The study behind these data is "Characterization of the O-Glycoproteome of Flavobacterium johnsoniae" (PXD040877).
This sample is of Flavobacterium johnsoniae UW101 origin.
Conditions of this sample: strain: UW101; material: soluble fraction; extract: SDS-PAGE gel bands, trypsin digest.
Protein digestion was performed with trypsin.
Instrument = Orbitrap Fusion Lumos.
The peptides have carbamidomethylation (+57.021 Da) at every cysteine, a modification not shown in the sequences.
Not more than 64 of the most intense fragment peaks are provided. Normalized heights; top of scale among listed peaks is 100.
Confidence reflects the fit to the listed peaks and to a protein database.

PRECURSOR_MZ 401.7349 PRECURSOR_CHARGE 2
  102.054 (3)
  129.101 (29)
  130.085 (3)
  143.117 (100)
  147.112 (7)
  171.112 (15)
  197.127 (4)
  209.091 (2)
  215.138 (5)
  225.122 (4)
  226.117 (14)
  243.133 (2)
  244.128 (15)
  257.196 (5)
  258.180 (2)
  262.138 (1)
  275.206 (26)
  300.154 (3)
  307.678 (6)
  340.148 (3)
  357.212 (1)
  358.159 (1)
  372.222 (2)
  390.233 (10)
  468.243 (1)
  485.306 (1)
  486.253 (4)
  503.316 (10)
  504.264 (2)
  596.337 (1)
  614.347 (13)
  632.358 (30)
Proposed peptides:
* GIELDKK: 0.99
Formula: C35H63N9O12
Backbone bonds with an ion: 5 of 6
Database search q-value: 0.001
From protein: Hypothetical lipoprotein (Fjoh_3981, A5FCS6)
Position in protein: 154-160
Precursor neutral mass: 801.455 Da
Fragment matches: a(2) = 143.117, y(5) = 632.358, y(1)-H2O = 129.101, y(2) = 275.206, int. DK = 244.128, b(2) = 171.112, y(5)-H2O = 614.347, y(4) = 503.316, y(3) = 390.233, y(1) = 147.112, y(5)-H2O^2 = 307.678, int. IE-CO = 215.138, y(2)-H2O = 257.196, int. IE-H2O = 225.122, int. ELDK = 486.253, int. ELD-H2O = 340.148, Imm-E = 102.054, y(1)-NH3 = 130.085, b(3) = 300.154, int. IE = 243.133, y(2)-NH3 = 258.180, y(3)-H2O = 372.222, int. ELD = 358.159, int. LDK = 357.212, y(4)-H2O = 485.306